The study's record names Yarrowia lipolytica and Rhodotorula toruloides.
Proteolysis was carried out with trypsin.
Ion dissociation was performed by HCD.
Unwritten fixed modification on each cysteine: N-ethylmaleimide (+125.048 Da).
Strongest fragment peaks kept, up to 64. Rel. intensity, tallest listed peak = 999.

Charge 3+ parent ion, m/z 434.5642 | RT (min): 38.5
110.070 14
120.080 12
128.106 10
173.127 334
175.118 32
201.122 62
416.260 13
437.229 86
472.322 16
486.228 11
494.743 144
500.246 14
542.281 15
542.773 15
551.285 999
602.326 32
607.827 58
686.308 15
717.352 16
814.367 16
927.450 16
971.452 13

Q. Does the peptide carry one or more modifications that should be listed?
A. No, nothing to report.

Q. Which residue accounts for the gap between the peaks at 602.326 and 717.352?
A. The residue matching the gap of 115.026 is aspartate (D), residue mass 115.027.

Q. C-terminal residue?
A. Arginine (R)

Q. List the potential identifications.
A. {"SLLDRDGEQLR": "99%"}

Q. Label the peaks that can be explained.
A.
m/z 173.13: a2
m/z 175.12: y1
m/z 201.12: b2
m/z 416.26: y3
m/z 437.23: y7++
m/z 486.23: y8-NH3++
m/z 494.74: y8++
m/z 500.25: int(LDRD)
m/z 542.28: y9-H2O++
m/z 542.77: y9-NH3++
m/z 551.29: y9++
m/z 602.33: y5
m/z 607.83: y10++
m/z 717.35: y6
m/z 971.45: y8-NH3

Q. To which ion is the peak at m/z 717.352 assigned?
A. The signal at m/z 717.352 corresponds to y6, namely the last 6 residues (DGEQLR), charge 1+.

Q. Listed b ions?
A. b2.